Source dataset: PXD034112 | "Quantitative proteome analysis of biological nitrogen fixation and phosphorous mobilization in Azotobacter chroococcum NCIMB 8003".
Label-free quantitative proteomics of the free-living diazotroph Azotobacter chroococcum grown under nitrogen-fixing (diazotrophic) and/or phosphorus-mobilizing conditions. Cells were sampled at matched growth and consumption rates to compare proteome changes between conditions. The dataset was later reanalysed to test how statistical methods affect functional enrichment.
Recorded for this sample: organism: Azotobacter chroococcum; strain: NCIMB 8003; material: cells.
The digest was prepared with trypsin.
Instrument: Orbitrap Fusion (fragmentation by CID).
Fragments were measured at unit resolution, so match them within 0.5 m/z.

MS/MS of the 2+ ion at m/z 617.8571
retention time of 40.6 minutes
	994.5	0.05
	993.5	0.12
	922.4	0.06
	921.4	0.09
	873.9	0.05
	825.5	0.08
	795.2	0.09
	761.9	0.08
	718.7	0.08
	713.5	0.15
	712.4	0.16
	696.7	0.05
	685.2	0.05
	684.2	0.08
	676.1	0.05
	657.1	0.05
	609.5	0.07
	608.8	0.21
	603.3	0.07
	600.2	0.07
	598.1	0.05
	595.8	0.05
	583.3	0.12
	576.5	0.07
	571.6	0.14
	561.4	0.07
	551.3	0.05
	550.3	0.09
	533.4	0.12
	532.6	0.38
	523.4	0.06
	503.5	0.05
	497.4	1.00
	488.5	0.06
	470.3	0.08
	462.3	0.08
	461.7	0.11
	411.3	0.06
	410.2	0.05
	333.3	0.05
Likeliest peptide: IGAPAIELHTGR
Certainty: 99%
Competing matches: none close
Chemical formula: C54H91N17O16 | Calculated monoisotopic mass: 1233.6830 Da | Matched intensity: 55% | Backbone bonds with an ion: 8 of 11 | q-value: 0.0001 | Measured neutral mass: 1233.700 Da | Residues the ladder does not order: P4-A5, T10-R12
Peak annotations: 333.3 (y3), 410.2 (b5), 470.3 (y4), 497.4 (y9^2), 523.4 (b6), 532.6 (y10^2), 561.4 (y11^2), 583.3 (y5), 608.8 (parent-H2O^2), 712.4 (y6), 825.5 (y7), 993.5 (y9), 994.5 (y9 iso1)